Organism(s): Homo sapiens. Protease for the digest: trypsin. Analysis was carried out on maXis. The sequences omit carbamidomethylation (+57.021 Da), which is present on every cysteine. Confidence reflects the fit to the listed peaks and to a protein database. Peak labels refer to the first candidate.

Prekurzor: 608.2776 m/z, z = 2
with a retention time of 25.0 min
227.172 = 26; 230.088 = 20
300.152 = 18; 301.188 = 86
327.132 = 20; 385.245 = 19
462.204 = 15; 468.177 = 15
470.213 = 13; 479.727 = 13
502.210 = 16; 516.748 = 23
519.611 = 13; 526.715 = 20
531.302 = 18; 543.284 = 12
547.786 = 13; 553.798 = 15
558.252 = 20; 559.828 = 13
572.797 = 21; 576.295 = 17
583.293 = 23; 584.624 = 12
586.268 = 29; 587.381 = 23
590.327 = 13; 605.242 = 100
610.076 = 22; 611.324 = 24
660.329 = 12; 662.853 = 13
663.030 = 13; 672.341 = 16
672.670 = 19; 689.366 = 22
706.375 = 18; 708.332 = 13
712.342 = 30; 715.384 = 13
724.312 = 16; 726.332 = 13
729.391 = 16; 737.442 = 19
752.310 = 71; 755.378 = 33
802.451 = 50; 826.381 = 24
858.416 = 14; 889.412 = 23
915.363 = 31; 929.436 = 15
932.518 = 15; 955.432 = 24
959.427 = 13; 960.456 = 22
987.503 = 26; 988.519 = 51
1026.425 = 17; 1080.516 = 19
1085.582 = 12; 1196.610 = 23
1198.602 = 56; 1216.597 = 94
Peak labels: no assignments
Putative peptide: no confident match